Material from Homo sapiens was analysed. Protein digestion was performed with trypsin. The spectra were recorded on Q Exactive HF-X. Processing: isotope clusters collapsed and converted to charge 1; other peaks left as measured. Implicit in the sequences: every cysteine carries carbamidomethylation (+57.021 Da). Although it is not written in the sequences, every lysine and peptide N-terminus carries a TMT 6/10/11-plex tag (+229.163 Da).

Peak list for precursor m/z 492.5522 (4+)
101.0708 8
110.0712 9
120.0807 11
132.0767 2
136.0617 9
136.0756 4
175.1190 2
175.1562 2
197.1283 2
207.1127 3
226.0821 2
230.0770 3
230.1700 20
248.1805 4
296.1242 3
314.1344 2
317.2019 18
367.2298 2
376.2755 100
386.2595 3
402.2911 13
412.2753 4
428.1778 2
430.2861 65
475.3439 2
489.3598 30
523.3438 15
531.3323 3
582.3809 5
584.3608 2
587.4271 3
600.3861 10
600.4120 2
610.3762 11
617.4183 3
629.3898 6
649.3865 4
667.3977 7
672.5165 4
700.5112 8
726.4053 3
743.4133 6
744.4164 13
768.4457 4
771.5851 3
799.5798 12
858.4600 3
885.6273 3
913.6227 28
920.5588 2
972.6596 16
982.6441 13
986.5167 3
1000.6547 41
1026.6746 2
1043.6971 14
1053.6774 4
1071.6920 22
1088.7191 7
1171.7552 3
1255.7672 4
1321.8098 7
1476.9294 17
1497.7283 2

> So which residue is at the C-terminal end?
Lysine, i.e. K.

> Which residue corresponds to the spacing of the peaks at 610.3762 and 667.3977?
The residue matching the gap of 57.0215 is glycine (G), residue mass 57.0215.

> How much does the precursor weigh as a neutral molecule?
Subtract 1.00728 from the m/z and multiply the result by 4: 1966.180 Da.

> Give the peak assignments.
376.2755: y1
523.3438: y2
610.3762: y3
667.3977: y4
768.4457: y5
587.4271: b1
700.5112: b2
799.5798: b3
913.6227: b4
1000.6547: b5
1071.6920: b6
649.3865: y4-18
982.6441: b5-18
1053.6774: b6-18
672.5165: a2
771.5851: a3
885.6273: a4
972.6596: a5
1043.6971: a6
101.0708: Q immonium
120.0807: F immonium
230.1700: cleaved tag

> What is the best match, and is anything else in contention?
- KIVNSAQTGSFK, very strong

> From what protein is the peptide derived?
ATP synthase F(0) complex subunit g, mitochondrial (ATP5MG, O75964), residues 55 to 66.

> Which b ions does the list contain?
b1, b2, b3, b4, b5 and b6.

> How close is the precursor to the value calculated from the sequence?
Computed m/z 492.5528, giving -1.2 ppm error.

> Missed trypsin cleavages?
The peptide has 1, after K1.